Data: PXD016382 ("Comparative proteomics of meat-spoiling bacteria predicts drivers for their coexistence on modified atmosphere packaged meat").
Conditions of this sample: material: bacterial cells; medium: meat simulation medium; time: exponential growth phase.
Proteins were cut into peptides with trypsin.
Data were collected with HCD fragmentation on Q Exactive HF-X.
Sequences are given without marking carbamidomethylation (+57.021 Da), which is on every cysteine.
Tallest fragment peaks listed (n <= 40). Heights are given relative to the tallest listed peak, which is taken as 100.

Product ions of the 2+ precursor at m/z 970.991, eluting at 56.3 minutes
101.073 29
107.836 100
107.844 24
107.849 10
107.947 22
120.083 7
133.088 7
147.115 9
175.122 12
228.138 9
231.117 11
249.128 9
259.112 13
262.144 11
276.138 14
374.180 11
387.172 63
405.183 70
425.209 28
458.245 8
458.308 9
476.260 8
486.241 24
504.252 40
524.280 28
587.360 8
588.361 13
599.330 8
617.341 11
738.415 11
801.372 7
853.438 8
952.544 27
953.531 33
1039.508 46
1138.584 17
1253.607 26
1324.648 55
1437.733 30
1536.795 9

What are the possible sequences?
EFQVIADVGEDTIVYDK
How sure: confident

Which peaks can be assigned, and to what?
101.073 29 imm. Q
107.836 100 n/a
107.844 24 n/a
107.849 10 n/a
107.947 22 n/a
120.083 7 imm. F
133.088 7 n/a
147.115 9 y1
175.122 12 n/a
228.138 9 QV internal
231.117 11 n/a
249.128 9 a2
259.112 13 b2-H2O
262.144 11 y2
276.138 14 FQ internal
374.180 11 n/a
387.172 63 b3-H2O
405.183 70 b3
425.209 28 y3
458.245 8 n/a
458.308 9 n/a
476.260 8 a4
486.241 24 b4-H2O
504.252 40 b4
524.280 28 y4
587.360 8 n/a
588.361 13 n/a
599.330 8 b5-H2O
617.341 11 b5
738.415 11 y6
801.372 7 n/a
853.438 8 y7
952.544 27 n/a
953.531 33 n/a
1039.508 46 y9
1138.584 17 y10
1253.607 26 y11
1324.648 55 y12
1437.733 30 y13
1536.795 9 y14

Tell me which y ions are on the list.
y1, y2, y3, y4, y6, y7, y9, y10, y11, y12, y13 and y14.

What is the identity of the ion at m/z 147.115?
The signal at m/z 147.115 is annotated y1: the last residue (K), charge 1+.